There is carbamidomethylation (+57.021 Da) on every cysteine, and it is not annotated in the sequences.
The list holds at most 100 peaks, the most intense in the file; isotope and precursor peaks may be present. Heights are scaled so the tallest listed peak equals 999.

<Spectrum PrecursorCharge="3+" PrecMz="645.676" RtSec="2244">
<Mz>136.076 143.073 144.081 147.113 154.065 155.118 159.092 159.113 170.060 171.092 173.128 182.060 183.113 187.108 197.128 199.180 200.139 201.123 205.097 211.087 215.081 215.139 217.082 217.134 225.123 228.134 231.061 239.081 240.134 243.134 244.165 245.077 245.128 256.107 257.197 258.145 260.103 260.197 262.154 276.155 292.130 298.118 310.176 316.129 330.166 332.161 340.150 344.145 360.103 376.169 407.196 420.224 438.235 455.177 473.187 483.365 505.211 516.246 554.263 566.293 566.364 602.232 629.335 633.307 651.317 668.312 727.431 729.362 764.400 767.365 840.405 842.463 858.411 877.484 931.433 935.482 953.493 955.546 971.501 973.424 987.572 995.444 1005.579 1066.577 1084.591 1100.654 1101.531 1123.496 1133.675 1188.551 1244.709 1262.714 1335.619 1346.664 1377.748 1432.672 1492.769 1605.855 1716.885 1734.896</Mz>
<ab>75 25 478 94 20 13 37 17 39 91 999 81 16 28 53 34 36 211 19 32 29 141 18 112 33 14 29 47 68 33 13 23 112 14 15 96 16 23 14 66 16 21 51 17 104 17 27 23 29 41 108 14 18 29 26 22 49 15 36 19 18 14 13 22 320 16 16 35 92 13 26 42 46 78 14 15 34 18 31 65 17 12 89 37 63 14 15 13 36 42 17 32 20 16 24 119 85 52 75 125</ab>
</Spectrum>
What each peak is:
ion	m/z
y1	147.113
y2	276.155
y3	407.196
y4	554.263
y5	651.317
y6	764.400
y7	877.484
y8	1005.579
y9	1133.675
y10	1262.714
y11	1377.748
y12	1492.769
y13	1605.855
y14	1734.896
b2	201.123
b3	330.166
y2-H2O	258.145
y5-H2O	633.307
y8-H2O	987.572
y10-H2O	1244.709
y14-H2O	1716.885
b2-H2O	183.113
a2	173.128
int IE-CO	215.139
int DE-CO	217.082
int PF-CO	217.134
int IE-H2O	225.123
int DD	231.061
int IE	243.134
int DE	245.077
int PF	245.128
int KK	257.197
int IDD	344.145
int DDE	360.103
int PFM	376.169
int EIDD	473.187
int KKLL	483.365
int PFME	505.211
Possible peptides: {"SIEIDDEKKLLPFMEK": "99%"}
Formula: C87H143N19O28S | Theoretical neutral mass: 1934.0071 Da | Cleavages seen: 14 of 15 | Order not fixed by the main ion series: S1-I2

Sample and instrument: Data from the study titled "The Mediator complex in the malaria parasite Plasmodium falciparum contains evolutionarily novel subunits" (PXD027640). The sample was obtained from Plasmodium falciparum 3D7. Co-immunoprecipitation of HA-tagged PfMed31 from P. falciparum 3D7 parasites; bound proteins analysed by LC-MS/MS on a Q Exactive. Sample details: strain: 3D7; genotype: PfMed31 HA-tagged; treatment: bait: PfMed31-HA. Digestion: trypsin. MS/MS acquired on Q Exactive.